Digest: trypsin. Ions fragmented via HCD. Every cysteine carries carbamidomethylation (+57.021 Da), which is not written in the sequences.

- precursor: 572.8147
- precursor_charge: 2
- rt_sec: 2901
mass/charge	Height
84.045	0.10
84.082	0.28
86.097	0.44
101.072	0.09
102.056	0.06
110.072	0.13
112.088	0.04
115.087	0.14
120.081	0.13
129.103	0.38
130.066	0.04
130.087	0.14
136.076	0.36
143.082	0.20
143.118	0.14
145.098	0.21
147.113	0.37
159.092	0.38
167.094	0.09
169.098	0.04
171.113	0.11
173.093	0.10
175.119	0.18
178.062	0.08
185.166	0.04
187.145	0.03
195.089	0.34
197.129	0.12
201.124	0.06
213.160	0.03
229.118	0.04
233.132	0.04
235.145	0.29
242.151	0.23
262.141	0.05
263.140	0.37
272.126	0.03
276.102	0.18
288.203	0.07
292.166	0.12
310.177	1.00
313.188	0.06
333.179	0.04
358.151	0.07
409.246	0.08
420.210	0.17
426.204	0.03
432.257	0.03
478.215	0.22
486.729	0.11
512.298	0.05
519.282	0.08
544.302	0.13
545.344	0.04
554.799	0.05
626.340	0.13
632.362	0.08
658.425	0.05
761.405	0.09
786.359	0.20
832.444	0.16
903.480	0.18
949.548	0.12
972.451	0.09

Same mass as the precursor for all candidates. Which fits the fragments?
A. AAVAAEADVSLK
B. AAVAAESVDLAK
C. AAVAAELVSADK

Choice C (AAVAAELVSADK). Matched b and y ions per candidate: 8 for A, 8 for B and 12 for C.

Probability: 0.99
Peak assignments:
84.045 → Imm-E-H2O
84.082 → Imm-K-NH3
86.097 → Imm-L/I
102.056 → Imm-E
115.087 → a2
129.103 → y1-H2O
130.087 → y1-NH3
143.082 → b2
147.113 → y1
242.151 → b3
262.141 → y2
272.126 → AAE internal
313.188 → b4
333.179 → y3
420.210 → y4
519.282 → y5
632.362 → y6
761.405 → y7
832.444 → y8
903.480 → y9